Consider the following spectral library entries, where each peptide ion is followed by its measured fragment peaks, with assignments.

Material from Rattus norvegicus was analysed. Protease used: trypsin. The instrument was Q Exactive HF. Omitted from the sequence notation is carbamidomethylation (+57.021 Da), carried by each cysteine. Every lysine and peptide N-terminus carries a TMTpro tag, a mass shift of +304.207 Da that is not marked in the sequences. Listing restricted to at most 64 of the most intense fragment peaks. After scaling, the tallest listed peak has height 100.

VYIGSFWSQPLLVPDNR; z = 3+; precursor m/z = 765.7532
120.081	42	Imm-F
136.076	3	Imm-Y
159.092	63	Imm-W
175.119	6	y1
183.149	11	internal PL-CO
211.144	13	internal PL
230.170	3	?
272.135	5	y2-NH3
274.119	4	internal WS
289.162	36	y2
305.215	3	intact tag
324.228	10	internal PLL
334.155	2	internal FW
376.288	4	a1
404.283	16	b1
423.296	2	internal PLLV
451.320	7	?
462.199	2	?
484.215	10	y4-NH3
501.242	38	y4
534.321	3	?
566.346	3	?
567.346	25	b2
600.310	17	y5
601.366	3	?
680.430	22	b3
681.389	4	?
713.394	21	y6
737.453	16	b4
787.466	6	?
795.432	3	?
796.489	5	a5
806.473	31	b5-H2O
824.481	51	b5
865.457	3	?
882.464	3	?
883.467	4	?
902.494	11	?
906.428	3	?
906.505	3	y8-NH3
923.531	100	y8
925.553	2	?
943.557	13	a6
953.542	21	b6-H2O
963.449	9	?
971.552	43	b6
1001.563	7	?
1033.577	3	y9-H2O
1034.564	5	y9-NH3
1051.592	6	y9
1097.595	8	?
1113.644	2	?
1129.640	3	a7
1138.621	15	y10
1157.632	14	b7
1163.528	5	?
1226.655	6	b8-H2O
1244.666	7	b8
1324.702	4	y11
1354.712	4	b9-H2O
1372.722	5	b9
1721.951	3	?
2623.269	5	?
2672.494	3	?
Chance of being right: 99%

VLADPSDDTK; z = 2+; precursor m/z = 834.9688
173.149	1	?
179.170	1	?
230.170	11	?
232.177	2	?
233.180	4	?
305.214	11	intact tag
376.287	12	a1
388.287	2	?
403.279	1	?
404.282	35	b1
415.146	1	internal DPSD
451.320	10	y1
483.757	1	y6 2+
489.371	2	a2
517.366	18	b2
552.367	22	y2
560.409	1	a3
588.403	14	b3
662.299	3	?
667.394	15	y3
702.427	2	?
703.430	82	b4
734.332	2	?
737.343	3	?
782.421	5	y4
791.365	1	?
805.370	3	?
806.369	6	?
808.379	2	?
809.380	6	?
811.386	9	?
869.451	4	y5
887.514	2	b6
948.495	7	y6-H2O
961.448	1	?
965.504	2	?
966.505	100	y6
1002.542	8	b7
1063.519	1	y7-H2O
1081.533	12	y7
1104.517	2	?
1110.534	2	?
1117.569	11	b8
1152.569	11	y8
1218.616	3	b9
1236.623	1	?
1247.640	1	y9-H2O
1265.653	17	y9
1283.644	1	?
1364.722	4	?
1436.755	2	?
1439.766	4	?
1490.775	3	?
1494.791	7	?
1507.791	25	?
1512.807	65	?
1539.796	1	?
1650.918	4	?
1668.928	99	p
Chance of being right: 99%